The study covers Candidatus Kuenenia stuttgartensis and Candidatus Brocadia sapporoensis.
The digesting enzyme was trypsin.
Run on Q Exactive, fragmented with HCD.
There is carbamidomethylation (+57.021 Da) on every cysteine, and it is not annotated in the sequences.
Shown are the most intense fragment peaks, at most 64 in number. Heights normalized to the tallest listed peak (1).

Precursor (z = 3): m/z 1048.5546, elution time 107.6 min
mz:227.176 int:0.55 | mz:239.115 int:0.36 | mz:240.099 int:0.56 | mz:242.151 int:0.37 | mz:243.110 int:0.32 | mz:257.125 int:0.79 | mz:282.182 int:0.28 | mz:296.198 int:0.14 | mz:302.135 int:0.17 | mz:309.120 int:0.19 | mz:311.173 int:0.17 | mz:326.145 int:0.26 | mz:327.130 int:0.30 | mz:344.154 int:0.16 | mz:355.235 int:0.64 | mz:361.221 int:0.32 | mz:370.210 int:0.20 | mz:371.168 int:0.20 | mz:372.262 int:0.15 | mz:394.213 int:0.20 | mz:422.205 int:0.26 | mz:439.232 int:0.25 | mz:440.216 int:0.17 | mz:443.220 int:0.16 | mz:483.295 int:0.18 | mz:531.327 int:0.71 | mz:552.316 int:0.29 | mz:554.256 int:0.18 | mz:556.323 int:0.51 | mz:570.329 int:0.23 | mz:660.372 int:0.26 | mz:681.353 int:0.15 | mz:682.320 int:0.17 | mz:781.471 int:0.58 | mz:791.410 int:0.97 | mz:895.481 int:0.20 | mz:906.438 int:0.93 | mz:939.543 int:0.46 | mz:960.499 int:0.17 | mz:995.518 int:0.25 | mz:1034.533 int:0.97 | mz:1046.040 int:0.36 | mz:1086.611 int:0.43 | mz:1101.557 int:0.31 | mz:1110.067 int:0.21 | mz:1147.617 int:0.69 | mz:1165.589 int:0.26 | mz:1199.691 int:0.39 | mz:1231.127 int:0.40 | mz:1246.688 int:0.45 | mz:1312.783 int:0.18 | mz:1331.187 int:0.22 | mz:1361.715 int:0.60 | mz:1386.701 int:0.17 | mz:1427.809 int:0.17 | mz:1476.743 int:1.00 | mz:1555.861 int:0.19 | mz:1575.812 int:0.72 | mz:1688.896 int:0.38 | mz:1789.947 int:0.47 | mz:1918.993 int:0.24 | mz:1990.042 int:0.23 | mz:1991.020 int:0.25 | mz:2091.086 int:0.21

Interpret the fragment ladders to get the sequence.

Taking the precursor at m/z 1048.5546 with its charge of 3+, we get a neutral mass of 3142.642 Da.

y series, C-terminal end first, starting from the mass of water plus a proton (19.018):
y? 361.221: +342.203 = a stretch that the mass alone does not identify
y? 531.327: +170.106 = tentatively A + V, or G + L/I, order unknown
y? 660.372: +129.045 = E
y? 791.410: +131.038 = M
y? 906.438: +115.028 = D
y? 1034.533: +128.095 = K
y? 1147.617: +113.084 = L/I
y? 1246.688: +99.071 = V
y? 1361.715: +115.027 = D
y? 1476.743: +115.028 = D
y? 1575.812: +99.069 = V
y? 1688.896: +113.084 = L/I
y? 1789.947: +101.051 = T
y? 1918.993: +129.046 = E
y? 1990.042: +71.049 = A
y? 2091.086: +101.044 = T
Difference between MH+ and the last y ion: 1052.56 = a stretch that the mass alone does not identify

b series read N-terminus first; origin at a proton (1.007):
b2 227.176: +226.169 = possibly L/I + L/I
b3 355.235: +128.059 = Q
b4 483.295: +128.060 = Q
b5 570.329: +87.034 = S

Across the two ladders, b 570.329 to the complement of y 2091.086: 483.24 = a stretch that the mass alone does not identify

Sequence with mass gaps: {226.169}QQS{483.24}TAETLVDDVLKDME{170.106}{342.203}. L stands for leucine or isoleucine, which have the same mass.

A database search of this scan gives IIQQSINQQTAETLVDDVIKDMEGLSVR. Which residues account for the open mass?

226.169 = II (calculated 226.168)
483.24 = INQQ (calculated 483.244)
170.106 = GL (calculated 170.106)
342.203 = SVR (calculated 342.202)
Calculated mass 3142.618 Da; observed 3142.642 Da.

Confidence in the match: 99%
Assigned peaks:
361.221: y(3)
531.327: y(5)
660.372: y(6)
791.410: y(7)
906.438: y(8)
1034.533: y(9)
1147.617: y(10)
1246.688: y(11)
1361.715: y(12)
1476.743: y(13)
1575.812: y(14)
1688.896: y(15)
1789.947: y(16)
895.481: y(16)^2
1918.993: y(17)
1990.042: y(18)
995.518: y(18)^2
2091.086: y(19)
1046.040: y(19)^2
1110.067: y(20)^2
1231.127: y(22)^2
1331.187: y(24)^2
227.176: b(2)
355.235: b(3)
483.295: b(4)
570.329: b(5)
1101.557: y(20)-NH3^2
1165.589: y(21)-NH3^2
1386.701: y(25)-NH3^2
552.316: b(5)-H2O
242.151: int. IQ
243.110: int. NQ
257.125: int. QQ
302.135: int. TAE
370.210: int. IQQ
371.168: int. NQQ